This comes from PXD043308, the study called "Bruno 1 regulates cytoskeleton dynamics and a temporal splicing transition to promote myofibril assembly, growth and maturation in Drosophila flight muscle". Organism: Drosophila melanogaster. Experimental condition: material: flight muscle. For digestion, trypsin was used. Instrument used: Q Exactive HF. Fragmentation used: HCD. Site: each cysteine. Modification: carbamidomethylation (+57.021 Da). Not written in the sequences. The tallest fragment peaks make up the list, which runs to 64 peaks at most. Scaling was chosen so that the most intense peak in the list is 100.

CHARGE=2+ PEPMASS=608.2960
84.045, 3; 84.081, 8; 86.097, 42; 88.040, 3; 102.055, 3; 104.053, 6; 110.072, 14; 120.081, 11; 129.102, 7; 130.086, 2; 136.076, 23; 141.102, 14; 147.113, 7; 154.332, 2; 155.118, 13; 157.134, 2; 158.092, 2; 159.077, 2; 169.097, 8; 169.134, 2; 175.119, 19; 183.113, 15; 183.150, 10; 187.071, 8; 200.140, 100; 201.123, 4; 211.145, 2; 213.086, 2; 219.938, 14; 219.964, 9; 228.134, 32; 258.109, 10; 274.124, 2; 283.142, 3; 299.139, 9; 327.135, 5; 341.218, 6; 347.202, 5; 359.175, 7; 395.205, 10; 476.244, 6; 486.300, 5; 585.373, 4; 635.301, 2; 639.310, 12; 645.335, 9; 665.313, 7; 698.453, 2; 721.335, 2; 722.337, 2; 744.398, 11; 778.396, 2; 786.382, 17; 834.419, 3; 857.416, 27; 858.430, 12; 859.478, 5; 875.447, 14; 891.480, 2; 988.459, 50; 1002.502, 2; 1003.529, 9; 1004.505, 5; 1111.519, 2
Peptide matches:
  NIMAFYETAR, probability 99%
Modifications: none
Theoretical neutral mass: 1214.5754 Da
Matched intensity: 56%
Protein match: V-type proton ATPase catalytic subunit A isoform 1 (Vha68-1, P48602)
Position in protein: 540-549
Species: Drosophila melanogaster
Order taken from the database: N1-I2, T8-A9
What each peak is:
84.045, 3 imm E-H2O; 84.081, 8 unknown; 86.097, 42 imm L/I; 88.040, 3 unknown; 102.055, 3 imm E; 104.053, 6 imm M; 110.072, 14 unknown; 120.081, 11 imm F; 129.102, 7 unknown; 130.086, 2 unknown; 136.076, 23 imm Y; 141.102, 14 unknown; 147.113, 7 unknown; 154.332, 2 unknown; 155.118, 13 unknown; 157.134, 2 unknown; 158.092, 2 y1-NH3; 159.077, 2 unknown; 169.097, 8 unknown; 169.134, 2 unknown; 175.119, 19 y1; 183.113, 15 unknown; 183.150, 10 unknown; 187.071, 8 unknown; 200.140, 100 a2; 201.123, 4 unknown; 211.145, 2 unknown; 213.086, 2 unknown; 219.938, 14 unknown; 219.964, 9 unknown; 228.134, 32 b2; 258.109, 10 unknown; 274.124, 2 unknown; 283.142, 3 unknown; 299.139, 9 unknown; 327.135, 5 unknown; 341.218, 6 unknown; 347.202, 5 y3; 359.175, 7 b3; 395.205, 10 unknown; 476.244, 6 y4; 486.300, 5 unknown; 585.373, 4 unknown; 635.301, 2 unknown; 639.310, 12 y5; 645.335, 9 unknown; 665.313, 7 unknown; 698.453, 2 unknown; 721.335, 2 unknown; 722.337, 2 b6-H2O; 744.398, 11 unknown; 778.396, 2 unknown; 786.382, 17 y6; 834.419, 3 unknown; 857.416, 27 y7; 858.430, 12 unknown; 859.478, 5 unknown; 875.447, 14 unknown; 891.480, 2 unknown; 988.459, 50 y8; 1002.502, 2 unknown; 1003.529, 9 unknown; 1004.505, 5 unknown; 1111.519, 2 unknown
Probable co-eluting peptide: NILMVANEVGR (2+, m/z 608.33): b3 341.218, y6 645.335, y7 744.398, y8 875.447